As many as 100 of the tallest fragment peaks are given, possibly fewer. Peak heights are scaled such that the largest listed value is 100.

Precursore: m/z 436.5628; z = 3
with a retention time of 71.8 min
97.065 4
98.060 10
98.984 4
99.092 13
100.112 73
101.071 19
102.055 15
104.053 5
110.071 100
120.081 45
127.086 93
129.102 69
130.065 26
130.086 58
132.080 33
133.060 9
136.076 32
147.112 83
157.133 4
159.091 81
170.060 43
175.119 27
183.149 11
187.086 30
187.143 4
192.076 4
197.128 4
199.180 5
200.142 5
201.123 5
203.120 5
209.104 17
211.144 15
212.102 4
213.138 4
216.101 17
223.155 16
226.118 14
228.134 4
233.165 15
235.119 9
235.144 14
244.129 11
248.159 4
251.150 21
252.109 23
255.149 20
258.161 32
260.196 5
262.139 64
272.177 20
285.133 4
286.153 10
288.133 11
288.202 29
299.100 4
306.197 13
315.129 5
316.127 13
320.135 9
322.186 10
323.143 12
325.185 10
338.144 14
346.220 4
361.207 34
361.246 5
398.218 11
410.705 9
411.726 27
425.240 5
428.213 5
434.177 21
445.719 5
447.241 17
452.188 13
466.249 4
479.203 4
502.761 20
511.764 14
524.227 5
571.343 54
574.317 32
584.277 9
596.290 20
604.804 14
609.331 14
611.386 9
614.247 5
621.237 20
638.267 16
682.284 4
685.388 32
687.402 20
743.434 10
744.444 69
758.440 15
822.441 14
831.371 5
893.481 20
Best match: VWEAHNPLVDK, probability 99%
Intensity explained: 43% | Bonds covered: 9 of 10 | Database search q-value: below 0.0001 | Neutral mass: 1306.667 Da | Residues the ladder does not order: P7-L8
Peaks accounted for:
immonium E	102.06
immonium H	110.07
y1-H2O	129.10
y1-NH3	130.09
y1	147.11
immonium W	159.09
y2-H2O	244.13
a2	258.16
y2	262.14
b2	286.15
internal EAH-H2O	320.14
internal AHN	323.14
internal NPL	325.19
internal EAH	338.14
y3	361.21
y7^2	411.73
internal PLVD	425.24
y8^2	447.24
internal EAHN	452.19
y9-H2O^2	502.76
y9^2	511.76
internal WEAH	524.23
y5	571.34
y10-NH3^2	596.29
y10^2	604.80
y6	685.39
y7	822.44
y8	893.48

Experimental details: Source organism: Mus musculus. Digestion of the proteins employed trypsin. Instrument = Q Exactive Plus.